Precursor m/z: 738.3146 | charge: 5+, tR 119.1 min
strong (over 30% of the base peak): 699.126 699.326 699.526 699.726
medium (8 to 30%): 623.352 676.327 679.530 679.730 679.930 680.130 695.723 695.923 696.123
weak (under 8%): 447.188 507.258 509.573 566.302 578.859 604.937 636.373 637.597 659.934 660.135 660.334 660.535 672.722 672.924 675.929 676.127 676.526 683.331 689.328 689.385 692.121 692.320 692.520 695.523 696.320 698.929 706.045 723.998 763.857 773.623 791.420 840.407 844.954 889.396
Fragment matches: {"637.597": "y13 3+", "578.859": "b6 2+", "636.373": "b7 2+ +D", "889.396": "b11 2+", "566.302": "y7-H3PO4 2+", "763.857": "y10-H3PO4 2+", "840.407": "b11-H3PO4 2+"}
Suggested sequence: (tmt)-K(tmt)NILNDDGS(ph)S(ph)DGNDT(ph)DVHS(ph)MFDRK(tmt)
Estimated probability: 75%

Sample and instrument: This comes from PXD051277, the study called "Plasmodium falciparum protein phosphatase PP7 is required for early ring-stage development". The material is from Plasmodium falciparum 3D7. Proteins were proteolysed with trypsin. Fragment spectra were generated by CID and measured on Orbitrap Eclipse.